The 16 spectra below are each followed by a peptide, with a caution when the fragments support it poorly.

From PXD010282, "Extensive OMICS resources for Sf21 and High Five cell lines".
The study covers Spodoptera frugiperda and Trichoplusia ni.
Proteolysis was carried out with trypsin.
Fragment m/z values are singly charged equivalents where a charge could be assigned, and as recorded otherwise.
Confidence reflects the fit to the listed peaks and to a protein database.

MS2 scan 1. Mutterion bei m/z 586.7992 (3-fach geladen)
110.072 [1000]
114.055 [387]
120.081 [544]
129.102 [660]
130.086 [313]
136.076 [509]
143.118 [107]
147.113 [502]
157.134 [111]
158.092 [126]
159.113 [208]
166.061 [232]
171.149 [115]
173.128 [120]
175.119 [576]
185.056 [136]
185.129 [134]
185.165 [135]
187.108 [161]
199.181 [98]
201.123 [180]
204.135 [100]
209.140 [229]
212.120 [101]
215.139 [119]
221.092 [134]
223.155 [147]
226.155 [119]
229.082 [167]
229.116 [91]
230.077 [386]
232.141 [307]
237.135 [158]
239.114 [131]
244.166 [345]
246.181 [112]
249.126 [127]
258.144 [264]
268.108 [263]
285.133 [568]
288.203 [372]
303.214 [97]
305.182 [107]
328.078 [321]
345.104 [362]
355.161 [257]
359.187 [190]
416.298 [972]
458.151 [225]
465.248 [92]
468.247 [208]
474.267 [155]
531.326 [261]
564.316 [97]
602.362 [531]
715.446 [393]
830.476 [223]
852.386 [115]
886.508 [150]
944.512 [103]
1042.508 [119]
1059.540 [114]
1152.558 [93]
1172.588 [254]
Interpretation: unidentified

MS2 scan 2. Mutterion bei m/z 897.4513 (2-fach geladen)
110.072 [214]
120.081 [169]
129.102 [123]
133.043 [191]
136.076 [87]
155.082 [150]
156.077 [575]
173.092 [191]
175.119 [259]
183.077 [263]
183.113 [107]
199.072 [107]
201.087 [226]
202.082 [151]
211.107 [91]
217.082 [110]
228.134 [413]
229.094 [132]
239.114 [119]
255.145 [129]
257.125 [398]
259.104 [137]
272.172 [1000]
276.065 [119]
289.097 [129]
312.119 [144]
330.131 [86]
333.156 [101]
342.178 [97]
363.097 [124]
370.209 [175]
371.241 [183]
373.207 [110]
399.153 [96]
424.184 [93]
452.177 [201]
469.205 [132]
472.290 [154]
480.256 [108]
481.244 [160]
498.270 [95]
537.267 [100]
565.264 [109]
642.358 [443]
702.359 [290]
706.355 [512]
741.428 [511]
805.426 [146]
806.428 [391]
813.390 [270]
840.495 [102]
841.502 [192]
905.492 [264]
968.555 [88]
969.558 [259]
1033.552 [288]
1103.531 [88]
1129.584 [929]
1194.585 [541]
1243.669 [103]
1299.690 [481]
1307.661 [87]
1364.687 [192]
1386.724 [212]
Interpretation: none found

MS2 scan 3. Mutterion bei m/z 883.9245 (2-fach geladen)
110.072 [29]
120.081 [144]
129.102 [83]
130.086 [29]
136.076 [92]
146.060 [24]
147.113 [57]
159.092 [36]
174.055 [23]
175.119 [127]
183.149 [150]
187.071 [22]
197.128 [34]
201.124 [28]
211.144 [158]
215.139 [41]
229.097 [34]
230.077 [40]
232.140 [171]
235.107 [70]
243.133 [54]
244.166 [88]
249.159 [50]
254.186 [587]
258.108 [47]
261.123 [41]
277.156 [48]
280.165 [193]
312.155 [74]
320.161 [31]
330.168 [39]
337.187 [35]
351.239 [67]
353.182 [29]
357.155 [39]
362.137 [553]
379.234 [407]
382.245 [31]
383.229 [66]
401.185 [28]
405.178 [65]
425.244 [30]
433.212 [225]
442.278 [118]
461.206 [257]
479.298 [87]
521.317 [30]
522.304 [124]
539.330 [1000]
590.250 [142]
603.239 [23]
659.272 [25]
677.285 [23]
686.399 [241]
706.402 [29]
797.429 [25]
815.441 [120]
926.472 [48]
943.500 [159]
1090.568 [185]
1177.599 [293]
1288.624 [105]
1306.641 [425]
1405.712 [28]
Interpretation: no peptide assigned

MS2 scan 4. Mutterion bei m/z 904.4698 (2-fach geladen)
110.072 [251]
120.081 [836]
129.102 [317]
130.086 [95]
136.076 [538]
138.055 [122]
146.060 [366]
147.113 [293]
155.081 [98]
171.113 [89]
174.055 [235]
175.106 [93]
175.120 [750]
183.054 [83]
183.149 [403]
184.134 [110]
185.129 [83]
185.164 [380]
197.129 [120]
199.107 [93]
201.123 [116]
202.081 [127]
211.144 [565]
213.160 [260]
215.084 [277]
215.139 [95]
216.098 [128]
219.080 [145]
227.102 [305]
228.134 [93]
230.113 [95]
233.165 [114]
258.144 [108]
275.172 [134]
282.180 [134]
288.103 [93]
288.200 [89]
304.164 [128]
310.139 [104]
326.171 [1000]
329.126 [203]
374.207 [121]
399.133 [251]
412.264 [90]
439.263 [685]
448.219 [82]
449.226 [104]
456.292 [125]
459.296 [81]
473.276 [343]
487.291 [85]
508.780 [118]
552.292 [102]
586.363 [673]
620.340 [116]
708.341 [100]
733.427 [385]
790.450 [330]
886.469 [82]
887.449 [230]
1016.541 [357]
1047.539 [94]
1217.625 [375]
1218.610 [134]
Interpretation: unassigned

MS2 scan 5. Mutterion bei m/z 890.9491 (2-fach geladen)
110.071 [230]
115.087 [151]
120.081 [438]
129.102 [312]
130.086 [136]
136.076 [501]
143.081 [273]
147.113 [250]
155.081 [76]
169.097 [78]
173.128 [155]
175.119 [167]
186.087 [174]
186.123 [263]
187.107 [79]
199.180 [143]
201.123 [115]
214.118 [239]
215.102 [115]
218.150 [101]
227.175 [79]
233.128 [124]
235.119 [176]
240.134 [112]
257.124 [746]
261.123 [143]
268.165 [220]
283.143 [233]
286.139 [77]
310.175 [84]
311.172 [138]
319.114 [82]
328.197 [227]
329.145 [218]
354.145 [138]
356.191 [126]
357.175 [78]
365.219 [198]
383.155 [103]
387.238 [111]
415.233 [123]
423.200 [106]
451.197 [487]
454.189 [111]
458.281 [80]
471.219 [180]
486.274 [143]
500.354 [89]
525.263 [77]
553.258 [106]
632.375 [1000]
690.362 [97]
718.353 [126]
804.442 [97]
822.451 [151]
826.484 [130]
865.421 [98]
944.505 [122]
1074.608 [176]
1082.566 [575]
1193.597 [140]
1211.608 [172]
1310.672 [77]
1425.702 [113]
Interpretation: NQIDDLQYELM[Oxidation]KVR
Chance of being right: 0.25
Peaks accounted for: y1 (175.12); y8 (1082.57); y10 (1310.67); y11 (1425.70); b3 (356.19); b4 (471.22); b4-NH3 (454.19); a3 (328.20); imm Y (136.08)

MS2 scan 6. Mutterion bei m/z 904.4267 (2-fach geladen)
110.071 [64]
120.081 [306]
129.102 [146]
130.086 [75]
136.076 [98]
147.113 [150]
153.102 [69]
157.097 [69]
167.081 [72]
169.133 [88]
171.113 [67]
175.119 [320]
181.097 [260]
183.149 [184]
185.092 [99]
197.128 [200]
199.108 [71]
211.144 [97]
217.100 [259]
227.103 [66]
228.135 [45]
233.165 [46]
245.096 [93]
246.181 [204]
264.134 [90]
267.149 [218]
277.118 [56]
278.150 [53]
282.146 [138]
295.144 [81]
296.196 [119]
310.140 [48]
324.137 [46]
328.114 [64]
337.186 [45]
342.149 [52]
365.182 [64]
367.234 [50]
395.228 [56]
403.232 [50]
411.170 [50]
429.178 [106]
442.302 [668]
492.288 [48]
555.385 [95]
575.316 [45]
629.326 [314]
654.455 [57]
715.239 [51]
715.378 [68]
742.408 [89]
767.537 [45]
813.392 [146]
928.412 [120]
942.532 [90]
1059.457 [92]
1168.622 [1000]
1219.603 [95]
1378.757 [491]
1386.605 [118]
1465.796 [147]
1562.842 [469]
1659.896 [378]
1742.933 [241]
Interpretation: unassigned

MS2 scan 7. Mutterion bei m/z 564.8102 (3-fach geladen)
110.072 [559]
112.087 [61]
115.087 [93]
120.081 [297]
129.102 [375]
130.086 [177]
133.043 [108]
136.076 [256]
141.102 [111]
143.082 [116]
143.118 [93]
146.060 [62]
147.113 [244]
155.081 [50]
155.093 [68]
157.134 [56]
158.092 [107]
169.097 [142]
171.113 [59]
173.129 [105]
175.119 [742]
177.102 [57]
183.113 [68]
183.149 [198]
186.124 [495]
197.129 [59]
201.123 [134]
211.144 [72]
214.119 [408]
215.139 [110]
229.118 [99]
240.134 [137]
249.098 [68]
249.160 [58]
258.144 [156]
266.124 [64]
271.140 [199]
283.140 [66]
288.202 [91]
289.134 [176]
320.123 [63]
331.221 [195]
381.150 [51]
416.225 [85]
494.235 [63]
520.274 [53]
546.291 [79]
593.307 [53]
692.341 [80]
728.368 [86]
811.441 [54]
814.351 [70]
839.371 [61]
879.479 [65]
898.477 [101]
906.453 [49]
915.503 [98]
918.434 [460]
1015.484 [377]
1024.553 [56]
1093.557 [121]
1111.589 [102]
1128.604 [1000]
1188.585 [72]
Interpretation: no reliable match

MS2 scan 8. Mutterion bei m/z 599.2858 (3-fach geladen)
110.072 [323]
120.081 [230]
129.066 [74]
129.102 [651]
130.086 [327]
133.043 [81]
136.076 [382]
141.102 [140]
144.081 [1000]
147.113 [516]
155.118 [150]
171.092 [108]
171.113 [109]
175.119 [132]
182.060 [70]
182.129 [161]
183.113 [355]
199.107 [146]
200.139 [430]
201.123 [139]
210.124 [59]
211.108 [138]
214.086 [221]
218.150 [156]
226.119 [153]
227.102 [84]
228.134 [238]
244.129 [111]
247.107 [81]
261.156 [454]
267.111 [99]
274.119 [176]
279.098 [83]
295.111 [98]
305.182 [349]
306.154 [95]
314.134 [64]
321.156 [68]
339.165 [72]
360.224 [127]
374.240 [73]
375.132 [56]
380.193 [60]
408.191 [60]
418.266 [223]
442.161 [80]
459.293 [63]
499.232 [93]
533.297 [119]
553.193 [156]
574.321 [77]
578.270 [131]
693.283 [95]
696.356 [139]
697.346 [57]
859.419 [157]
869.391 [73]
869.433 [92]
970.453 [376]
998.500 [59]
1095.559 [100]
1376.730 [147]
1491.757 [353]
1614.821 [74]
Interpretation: unassigned

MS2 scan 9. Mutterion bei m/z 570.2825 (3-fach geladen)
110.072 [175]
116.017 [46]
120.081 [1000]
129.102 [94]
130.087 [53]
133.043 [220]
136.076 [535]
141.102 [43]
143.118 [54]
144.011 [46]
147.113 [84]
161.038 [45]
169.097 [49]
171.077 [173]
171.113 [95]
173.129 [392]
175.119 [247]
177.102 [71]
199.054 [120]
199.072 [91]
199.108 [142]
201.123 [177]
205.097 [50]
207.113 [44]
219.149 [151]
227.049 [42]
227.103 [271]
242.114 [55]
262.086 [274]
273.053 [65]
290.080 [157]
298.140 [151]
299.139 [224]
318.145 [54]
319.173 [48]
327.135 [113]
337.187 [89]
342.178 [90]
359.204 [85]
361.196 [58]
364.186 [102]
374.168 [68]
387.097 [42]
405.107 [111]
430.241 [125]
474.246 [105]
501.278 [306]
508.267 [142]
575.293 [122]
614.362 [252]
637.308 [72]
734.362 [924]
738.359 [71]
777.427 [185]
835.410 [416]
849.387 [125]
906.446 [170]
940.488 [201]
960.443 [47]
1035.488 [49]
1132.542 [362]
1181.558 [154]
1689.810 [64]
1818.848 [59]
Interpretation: not identified

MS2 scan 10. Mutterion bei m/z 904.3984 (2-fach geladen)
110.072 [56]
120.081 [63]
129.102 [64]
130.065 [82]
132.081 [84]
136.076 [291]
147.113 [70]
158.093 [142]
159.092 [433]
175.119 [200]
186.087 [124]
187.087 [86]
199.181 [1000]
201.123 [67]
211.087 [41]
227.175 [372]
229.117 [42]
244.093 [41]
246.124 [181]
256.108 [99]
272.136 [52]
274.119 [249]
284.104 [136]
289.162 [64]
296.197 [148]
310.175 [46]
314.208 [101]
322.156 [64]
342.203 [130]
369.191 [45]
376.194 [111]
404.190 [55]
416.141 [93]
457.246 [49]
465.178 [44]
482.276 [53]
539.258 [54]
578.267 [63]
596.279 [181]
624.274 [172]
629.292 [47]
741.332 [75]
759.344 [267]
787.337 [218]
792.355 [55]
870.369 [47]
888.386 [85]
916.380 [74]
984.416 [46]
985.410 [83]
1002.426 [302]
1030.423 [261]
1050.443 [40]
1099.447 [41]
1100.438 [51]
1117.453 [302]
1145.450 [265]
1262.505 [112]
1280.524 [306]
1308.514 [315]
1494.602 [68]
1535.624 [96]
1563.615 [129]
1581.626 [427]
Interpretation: no peptide assigned

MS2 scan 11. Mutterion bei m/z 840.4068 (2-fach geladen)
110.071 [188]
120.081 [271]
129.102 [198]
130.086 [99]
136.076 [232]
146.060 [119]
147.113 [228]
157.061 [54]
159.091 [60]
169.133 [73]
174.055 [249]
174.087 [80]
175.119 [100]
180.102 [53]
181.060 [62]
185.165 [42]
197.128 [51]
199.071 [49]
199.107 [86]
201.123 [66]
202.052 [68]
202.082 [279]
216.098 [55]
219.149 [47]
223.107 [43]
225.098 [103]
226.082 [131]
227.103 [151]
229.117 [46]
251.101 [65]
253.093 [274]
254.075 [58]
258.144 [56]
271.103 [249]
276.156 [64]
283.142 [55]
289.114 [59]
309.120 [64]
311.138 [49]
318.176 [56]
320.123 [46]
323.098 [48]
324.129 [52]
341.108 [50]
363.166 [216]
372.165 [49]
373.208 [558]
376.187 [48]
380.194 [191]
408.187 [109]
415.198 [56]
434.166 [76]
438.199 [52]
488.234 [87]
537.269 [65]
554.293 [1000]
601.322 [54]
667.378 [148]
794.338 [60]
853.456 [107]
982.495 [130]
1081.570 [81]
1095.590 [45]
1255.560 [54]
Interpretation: no peptide assigned

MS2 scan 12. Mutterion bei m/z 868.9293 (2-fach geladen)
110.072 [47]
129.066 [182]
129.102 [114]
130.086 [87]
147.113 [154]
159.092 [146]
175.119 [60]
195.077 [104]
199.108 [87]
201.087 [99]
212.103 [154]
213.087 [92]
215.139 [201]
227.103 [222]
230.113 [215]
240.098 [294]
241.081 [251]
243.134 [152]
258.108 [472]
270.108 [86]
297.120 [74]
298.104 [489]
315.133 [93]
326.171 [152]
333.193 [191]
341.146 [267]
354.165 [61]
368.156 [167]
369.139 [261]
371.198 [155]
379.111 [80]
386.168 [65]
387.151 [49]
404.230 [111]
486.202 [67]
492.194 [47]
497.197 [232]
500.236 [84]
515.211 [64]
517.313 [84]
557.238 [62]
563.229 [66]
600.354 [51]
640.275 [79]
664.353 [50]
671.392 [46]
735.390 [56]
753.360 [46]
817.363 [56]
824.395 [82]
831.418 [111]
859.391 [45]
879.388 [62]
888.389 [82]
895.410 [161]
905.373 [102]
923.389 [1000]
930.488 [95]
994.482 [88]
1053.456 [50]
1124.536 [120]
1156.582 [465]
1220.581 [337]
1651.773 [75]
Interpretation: no peptide assigned

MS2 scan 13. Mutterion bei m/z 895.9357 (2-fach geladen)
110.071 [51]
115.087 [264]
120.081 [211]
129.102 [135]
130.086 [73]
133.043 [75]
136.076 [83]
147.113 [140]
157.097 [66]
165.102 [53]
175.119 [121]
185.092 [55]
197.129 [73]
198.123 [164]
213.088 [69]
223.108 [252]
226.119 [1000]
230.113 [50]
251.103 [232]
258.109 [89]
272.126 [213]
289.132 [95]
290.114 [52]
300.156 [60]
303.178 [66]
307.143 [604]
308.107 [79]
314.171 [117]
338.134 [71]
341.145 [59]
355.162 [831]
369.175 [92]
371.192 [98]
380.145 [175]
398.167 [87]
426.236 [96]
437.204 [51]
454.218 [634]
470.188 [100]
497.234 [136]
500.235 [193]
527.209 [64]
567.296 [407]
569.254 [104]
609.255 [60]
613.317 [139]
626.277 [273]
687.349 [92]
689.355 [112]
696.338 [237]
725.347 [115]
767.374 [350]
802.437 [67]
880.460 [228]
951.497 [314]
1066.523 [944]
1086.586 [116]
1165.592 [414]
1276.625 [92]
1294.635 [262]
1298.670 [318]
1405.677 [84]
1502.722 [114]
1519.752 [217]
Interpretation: [Gln->pyro-Glu]-QEQKESQEQTAFAKR
Chance of being right: 0.45
Peaks accounted for: y1 (175.12); y10 (1165.59); y11 (1294.64); b4 (497.23); b5 (626.28); y11-H2O (1276.63); b5-NH3 (609.26); a2 (213.09); a3 (341.15); imm F (120.08)

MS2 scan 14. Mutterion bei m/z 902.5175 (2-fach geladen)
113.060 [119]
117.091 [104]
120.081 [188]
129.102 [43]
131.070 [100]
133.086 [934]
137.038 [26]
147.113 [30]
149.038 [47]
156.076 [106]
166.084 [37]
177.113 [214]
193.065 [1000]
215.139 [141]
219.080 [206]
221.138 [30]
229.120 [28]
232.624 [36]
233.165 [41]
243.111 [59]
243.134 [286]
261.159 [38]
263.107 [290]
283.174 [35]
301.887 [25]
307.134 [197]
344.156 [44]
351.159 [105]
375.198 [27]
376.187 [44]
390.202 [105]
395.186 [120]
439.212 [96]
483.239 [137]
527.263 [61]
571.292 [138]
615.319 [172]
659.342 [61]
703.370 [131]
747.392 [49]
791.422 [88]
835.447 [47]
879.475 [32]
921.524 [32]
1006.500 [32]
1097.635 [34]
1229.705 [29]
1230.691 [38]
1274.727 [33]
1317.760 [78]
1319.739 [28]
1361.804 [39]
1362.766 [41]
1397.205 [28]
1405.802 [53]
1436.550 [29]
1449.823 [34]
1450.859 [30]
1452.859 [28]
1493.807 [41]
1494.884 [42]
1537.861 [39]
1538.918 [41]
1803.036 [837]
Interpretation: not identified

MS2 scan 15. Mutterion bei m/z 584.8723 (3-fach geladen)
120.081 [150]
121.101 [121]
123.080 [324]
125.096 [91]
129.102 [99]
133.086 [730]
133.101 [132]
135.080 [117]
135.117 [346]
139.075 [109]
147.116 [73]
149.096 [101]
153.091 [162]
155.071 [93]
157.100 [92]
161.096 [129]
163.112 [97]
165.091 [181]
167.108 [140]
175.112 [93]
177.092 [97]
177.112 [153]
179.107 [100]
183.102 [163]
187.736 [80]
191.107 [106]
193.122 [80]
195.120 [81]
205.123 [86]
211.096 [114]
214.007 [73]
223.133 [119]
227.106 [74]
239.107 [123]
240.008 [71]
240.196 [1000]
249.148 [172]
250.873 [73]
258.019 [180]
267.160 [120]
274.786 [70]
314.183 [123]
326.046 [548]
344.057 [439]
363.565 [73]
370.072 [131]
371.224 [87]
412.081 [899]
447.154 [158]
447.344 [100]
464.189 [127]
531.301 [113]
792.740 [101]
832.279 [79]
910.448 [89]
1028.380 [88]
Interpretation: none found

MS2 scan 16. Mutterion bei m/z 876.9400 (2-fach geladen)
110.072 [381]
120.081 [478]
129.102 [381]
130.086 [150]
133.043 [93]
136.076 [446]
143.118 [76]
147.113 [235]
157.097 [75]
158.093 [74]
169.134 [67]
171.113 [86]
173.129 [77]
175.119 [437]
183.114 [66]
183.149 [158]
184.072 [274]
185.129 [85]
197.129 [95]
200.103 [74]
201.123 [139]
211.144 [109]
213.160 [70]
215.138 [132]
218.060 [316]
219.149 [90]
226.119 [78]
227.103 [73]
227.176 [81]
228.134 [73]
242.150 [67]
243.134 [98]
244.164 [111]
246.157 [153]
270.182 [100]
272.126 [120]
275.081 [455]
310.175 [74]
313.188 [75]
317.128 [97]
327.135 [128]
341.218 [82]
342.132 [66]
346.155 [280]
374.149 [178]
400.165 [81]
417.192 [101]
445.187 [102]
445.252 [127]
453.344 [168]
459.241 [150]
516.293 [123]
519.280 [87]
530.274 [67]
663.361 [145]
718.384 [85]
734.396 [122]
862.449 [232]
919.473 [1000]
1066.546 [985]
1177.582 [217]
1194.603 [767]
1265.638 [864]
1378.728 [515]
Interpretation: no peptide assigned